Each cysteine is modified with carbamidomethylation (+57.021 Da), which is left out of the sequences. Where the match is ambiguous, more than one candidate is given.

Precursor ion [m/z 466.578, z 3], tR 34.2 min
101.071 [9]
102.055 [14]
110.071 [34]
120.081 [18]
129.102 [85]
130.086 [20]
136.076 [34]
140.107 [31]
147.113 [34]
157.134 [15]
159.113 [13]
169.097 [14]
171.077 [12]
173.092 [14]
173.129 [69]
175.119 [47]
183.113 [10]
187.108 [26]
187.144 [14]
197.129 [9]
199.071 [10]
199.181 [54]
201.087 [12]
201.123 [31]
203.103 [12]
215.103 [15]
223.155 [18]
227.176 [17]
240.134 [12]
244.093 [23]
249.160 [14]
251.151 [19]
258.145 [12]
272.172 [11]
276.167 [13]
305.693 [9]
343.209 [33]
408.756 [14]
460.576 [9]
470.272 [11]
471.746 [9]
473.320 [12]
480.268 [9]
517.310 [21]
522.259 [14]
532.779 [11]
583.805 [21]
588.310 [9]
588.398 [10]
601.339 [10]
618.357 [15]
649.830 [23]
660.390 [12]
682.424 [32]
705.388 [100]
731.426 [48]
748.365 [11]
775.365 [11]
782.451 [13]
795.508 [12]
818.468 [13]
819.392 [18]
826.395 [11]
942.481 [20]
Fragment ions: 101.071 (Q immonium); 110.071 (H immonium); 129.102 (y1-H2O); 130.086 (y1-NH3); 147.113 (y1); 187.108 (a2); 215.103 (b2); 460.576 (parent-H2O^3); 471.746 (y7^2); 583.805 (y9-NH3^2); 649.830 (y10^2); 782.451 (y6); 942.481 (y7)
Putative peptide: VDQICHK[Propionyl]NSIK, likely, 70%
Precursor neutral mass: 1396.712 Da

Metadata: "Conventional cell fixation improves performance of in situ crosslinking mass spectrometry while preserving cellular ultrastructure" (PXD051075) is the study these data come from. Species listed for the study: Escherichia coli and Homo sapiens. Sample details: strain: A549; material: cells; treatment: no fixation; dose: 1 mM labeling reagent; time: 30 min labeling; medium: Ham's F-12K with 10% FBS. The enzyme used for digestion was trypsin. These are HCD spectra acquired on Orbitrap Eclipse.